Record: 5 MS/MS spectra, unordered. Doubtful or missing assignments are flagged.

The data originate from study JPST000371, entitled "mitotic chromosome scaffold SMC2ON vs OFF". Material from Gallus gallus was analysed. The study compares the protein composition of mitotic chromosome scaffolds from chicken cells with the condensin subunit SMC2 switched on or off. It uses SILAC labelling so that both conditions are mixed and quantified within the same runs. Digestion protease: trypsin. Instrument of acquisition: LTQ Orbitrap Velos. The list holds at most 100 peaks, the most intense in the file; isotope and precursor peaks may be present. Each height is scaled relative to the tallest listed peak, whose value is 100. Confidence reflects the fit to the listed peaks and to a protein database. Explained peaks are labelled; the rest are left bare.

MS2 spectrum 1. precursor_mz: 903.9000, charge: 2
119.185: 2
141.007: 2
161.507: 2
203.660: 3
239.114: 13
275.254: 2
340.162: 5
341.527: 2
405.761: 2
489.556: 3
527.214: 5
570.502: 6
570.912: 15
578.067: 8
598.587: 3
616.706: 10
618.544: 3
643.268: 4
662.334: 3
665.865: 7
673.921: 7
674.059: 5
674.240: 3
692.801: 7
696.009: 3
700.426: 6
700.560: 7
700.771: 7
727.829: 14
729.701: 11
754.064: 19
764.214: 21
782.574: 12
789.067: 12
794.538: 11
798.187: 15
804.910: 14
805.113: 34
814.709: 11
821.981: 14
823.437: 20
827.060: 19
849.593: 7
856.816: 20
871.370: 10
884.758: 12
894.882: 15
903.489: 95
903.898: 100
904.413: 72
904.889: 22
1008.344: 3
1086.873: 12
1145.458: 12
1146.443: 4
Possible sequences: no reliable match

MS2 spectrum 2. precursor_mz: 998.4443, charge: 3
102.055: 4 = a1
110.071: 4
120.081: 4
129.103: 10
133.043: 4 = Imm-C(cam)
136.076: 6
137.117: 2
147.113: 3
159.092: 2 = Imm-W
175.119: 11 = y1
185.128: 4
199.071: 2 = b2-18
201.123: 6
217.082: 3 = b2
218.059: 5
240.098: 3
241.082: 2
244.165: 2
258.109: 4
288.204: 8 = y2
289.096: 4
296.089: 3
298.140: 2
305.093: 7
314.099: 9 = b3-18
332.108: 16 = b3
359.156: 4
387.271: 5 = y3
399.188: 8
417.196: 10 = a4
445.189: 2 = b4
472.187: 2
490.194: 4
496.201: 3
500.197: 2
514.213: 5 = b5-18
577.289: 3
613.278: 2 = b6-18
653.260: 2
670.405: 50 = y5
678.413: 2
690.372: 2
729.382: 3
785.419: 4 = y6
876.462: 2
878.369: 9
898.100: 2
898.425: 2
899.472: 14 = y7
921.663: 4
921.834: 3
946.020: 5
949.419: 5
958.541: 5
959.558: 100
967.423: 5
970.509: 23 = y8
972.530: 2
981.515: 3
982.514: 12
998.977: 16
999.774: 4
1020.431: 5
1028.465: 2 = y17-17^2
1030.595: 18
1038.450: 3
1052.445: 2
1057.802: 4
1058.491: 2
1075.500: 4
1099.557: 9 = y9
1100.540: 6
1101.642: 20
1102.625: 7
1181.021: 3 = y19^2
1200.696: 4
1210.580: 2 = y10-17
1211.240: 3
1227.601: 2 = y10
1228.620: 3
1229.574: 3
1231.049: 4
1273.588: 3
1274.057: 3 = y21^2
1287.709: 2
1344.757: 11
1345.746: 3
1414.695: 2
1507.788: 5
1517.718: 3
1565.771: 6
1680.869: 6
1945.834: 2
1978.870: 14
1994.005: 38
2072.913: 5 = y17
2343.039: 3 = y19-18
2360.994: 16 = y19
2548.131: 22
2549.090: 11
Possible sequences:
* ESDISVC(cam)QKPDC(cam)SEEQEANDPWVLR picked at isotope +2: 99%
Chemical formula: C123H191N35O48S2 | Explained intensity: 31% | Bonds covered: 14 of 24 | Order not fixed by the main ion series: E1-S2, S5-V6, C7-Q8, K9-E15, P21-W22

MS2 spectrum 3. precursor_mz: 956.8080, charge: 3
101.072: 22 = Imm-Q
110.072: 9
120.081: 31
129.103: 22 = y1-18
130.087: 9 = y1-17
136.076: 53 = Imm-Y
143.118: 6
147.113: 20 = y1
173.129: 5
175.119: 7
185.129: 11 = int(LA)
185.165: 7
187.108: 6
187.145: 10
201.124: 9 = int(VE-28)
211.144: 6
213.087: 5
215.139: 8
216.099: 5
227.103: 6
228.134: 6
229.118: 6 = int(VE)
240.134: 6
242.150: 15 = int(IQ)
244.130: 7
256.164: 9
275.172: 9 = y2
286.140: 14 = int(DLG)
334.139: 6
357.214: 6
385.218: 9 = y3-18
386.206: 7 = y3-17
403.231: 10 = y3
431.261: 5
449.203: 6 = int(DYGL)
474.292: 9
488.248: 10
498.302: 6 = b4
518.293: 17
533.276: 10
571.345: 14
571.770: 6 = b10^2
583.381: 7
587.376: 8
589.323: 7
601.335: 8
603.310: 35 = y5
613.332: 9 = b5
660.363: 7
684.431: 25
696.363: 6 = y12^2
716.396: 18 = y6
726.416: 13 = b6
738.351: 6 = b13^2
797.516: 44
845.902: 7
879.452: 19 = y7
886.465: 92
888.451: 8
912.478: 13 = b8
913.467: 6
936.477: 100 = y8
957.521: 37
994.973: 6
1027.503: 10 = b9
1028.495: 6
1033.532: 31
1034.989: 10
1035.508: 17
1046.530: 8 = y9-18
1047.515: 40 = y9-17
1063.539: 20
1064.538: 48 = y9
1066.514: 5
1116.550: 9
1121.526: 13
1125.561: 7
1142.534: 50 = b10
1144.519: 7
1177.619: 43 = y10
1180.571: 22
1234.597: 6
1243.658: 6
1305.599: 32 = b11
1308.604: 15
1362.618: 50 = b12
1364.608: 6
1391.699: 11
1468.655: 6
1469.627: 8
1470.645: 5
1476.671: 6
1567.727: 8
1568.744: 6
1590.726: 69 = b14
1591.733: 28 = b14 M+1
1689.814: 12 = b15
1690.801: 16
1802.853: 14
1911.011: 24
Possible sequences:
* RLVEDLGEDDYGLDVIQGYLAEQQK picked at isotope +2: 99%
Chemical formula: C125H196N32O45 | Explained intensity: 53% | Bonds covered: 19 of 24 | Order not fixed by the main ion series: R1-E4, G7-E8, A21-E22

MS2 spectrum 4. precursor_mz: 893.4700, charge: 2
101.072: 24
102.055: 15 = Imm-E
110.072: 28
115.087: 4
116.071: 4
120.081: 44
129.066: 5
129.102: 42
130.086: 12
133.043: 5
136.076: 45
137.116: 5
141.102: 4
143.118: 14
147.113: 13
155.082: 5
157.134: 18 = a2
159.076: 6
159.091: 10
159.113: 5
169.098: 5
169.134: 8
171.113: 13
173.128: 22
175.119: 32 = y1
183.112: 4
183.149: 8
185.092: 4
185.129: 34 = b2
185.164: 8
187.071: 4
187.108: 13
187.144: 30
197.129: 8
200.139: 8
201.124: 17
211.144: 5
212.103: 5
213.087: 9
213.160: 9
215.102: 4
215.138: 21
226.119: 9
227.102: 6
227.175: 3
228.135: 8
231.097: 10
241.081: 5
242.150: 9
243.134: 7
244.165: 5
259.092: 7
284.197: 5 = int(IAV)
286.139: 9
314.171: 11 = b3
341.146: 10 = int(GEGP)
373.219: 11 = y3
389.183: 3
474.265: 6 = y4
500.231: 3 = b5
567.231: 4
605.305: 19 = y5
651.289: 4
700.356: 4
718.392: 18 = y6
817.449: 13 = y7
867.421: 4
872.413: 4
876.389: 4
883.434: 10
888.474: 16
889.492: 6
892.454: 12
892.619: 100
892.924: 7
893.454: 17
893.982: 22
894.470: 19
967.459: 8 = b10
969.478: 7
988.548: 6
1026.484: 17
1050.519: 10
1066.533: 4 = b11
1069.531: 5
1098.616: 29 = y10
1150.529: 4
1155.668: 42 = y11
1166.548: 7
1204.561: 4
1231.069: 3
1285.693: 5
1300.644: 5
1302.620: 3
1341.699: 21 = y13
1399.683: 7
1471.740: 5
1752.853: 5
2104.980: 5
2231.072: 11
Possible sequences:
* ALEEGEGPIAVIMTPTR picked at isotope +2: 99%
Chemical formula: C77H130N20O26S | Explained intensity: 25% | Bonds covered: 12 of 16 | Order not fixed by the main ion series: A1-L2, P8-A10, P15-T16

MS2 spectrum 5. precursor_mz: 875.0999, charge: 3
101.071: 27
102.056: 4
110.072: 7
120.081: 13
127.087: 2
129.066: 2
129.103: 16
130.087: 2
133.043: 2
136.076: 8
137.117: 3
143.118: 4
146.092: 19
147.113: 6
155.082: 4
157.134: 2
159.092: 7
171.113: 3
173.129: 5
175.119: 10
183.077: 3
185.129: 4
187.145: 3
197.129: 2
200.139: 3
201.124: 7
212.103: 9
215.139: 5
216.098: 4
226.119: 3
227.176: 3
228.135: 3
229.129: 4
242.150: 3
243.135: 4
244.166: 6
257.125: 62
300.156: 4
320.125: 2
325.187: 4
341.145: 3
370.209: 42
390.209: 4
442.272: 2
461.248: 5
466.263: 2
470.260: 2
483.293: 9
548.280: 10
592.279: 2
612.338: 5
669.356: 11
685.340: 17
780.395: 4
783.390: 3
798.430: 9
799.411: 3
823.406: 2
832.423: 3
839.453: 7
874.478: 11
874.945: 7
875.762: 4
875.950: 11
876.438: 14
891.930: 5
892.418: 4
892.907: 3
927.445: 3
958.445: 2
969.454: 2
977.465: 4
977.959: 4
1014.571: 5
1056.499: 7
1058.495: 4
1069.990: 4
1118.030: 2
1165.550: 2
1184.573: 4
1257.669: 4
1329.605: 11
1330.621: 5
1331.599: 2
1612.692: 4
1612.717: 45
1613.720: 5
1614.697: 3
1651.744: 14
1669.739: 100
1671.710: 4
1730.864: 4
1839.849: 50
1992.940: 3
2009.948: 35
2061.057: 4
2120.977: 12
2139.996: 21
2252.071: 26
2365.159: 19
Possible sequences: unknown